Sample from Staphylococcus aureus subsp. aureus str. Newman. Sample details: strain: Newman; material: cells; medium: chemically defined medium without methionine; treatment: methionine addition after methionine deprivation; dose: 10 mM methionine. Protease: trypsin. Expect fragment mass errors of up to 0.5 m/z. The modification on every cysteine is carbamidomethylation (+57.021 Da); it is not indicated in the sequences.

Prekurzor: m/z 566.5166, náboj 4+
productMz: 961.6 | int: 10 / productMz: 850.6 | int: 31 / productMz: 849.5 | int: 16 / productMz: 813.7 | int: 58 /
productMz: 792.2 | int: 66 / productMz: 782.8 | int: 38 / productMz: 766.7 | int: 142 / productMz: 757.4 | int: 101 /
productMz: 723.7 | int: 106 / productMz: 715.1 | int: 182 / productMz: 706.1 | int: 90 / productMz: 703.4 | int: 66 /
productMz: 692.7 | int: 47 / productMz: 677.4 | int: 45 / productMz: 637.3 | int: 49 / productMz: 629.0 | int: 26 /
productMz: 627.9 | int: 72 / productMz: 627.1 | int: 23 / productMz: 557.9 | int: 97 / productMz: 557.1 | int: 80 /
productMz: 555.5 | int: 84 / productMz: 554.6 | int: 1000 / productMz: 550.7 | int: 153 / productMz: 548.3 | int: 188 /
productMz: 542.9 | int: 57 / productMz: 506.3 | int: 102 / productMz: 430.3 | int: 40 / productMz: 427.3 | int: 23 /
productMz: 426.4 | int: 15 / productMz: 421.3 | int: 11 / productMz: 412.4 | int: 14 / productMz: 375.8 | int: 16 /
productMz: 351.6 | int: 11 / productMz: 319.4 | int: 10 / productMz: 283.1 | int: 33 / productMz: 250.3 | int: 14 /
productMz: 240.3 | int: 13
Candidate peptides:
#1 HGMTPIICVGETDEER(+10.01)ESGK(+8.01) (confidence 0.90)
Mods: a heavy SILAC label on R16 and a heavy SILAC label on K20 | Elemental formula: C79[13C]12H149N21[15N]6O35S2 | Calculated mass: 2262.0375 Da | Precursor error: -0.1 ppm | Explained intensity: 17% | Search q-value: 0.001 | Protein: Triosephosphate isomerase (tpiA, A6QF83) | Location: 121-140 | Species: Staphylococcus aureus | Order not fixed by the main ion series: H1-I6, G10-D13, E14-K20
Peak labels: 506.3 is b5-H2O, 627.9 is y11++, 637.3 is b6, 677.4 is y12++, 706.1 is b13++, 757.4 is y13++, 813.7 is y14++